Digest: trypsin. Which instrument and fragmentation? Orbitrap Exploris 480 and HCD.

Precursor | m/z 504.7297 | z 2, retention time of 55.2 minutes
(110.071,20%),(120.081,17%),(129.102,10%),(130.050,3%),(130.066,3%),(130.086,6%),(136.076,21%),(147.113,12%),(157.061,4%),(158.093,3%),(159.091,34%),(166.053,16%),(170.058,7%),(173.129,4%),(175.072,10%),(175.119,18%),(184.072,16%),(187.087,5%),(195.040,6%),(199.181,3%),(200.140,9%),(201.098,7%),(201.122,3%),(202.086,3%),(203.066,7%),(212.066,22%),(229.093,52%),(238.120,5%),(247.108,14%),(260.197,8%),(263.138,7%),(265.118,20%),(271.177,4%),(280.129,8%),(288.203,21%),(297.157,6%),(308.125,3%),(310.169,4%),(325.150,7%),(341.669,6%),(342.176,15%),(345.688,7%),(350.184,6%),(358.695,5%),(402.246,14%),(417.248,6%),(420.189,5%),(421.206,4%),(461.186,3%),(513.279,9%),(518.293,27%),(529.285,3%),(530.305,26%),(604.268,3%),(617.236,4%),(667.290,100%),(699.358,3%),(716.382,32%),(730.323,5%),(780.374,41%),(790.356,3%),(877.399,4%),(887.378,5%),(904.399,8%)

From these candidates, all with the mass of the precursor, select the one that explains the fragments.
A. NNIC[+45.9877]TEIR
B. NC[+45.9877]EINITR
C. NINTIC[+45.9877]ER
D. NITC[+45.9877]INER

The peptide is NNIC[+45.9877]TEIR (A). Matched b and y fragment ions: 8 for A, 1 for B, 3 for C and 1 for D.

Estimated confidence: 90%
Assignments:
158.093,y1-NH3
175.119,y1
201.098,a2
212.066,b2-NH3
229.093,b2
271.177,y2-NH3
288.203,y2
325.150,b3-NH3
342.176,b3
417.248,y3
518.293,y4
667.290,y5
780.374,y6
877.399,y7-NH3